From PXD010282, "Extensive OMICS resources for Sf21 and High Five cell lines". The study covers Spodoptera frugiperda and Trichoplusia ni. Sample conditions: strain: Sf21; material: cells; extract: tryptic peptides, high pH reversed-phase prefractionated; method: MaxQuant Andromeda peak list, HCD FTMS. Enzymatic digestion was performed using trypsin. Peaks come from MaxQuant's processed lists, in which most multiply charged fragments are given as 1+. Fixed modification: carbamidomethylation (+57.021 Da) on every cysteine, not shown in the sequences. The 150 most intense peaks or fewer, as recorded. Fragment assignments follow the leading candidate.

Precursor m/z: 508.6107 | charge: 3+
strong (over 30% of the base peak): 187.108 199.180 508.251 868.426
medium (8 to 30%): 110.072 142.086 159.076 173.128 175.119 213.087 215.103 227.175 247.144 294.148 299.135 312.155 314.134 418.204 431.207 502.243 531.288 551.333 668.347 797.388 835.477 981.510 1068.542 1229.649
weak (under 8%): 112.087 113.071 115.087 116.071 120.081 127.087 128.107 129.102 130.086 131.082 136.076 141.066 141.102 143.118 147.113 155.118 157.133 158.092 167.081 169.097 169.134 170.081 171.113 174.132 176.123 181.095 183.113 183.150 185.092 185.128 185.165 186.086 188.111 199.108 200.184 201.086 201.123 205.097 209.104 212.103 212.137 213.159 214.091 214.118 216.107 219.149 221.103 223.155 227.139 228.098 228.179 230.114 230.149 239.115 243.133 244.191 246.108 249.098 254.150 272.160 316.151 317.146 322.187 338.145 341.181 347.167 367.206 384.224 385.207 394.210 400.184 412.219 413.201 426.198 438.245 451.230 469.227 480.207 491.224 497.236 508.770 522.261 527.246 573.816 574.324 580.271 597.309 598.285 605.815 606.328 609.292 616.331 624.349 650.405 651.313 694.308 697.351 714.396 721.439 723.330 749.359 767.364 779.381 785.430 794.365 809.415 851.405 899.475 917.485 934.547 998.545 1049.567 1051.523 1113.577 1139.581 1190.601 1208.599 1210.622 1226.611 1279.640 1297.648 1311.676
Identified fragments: 175.12 is y(1) | 347.17 is y(3) | 418.20 is y(4) | 531.29 is y(5) | 668.35 is y(6) | 797.39 is y(7) | 868.43 is y(8) | 981.51 is y(9) | 1068.54 is y(10) | 1139.58 is y(11) | 1226.61 is y(12) | 1297.65 is y(13) | 227.18 is b(2) | 158.09 is y(1)-NH3 | 779.38 is y(7)-H2O | 851.41 is y(8)-NH3 | 1051.52 is y(10)-NH3 | 1208.60 is y(12)-H2O | 1279.64 is y(13)-H2O | 697.35 is y(14)-NH3(2+) | 199.18 is a(2) | 212.10 is int. ASA-H2O | 228.10 is int. SAS-H2O | 230.11 is int. ASA | 246.11 is int. SAS | 254.15 is int. LAS-H2O | 272.16 is int. LAS | 317.15 is int. ASAS | 322.19 is int. HIA | 338.15 is int. AEH | 451.23 is int. IAEH | 110.07 is immonium H | 112.09 is immonium R-NH3 | 176.12 is y(1) isotope | 200.18 is a(2) isotope | 228.18 is b(2) isotope
Peptide: ILASASIAEHIAGDR, probability 0.99
Mods: none | Monoisotopic mass: 1522.8104 Da | Intensity explained: 36% | Backbone bonds with an ion: 12 of 14 | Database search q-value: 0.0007 | Observed mass: 1522.810 Da | Order taken from the database: G13-D14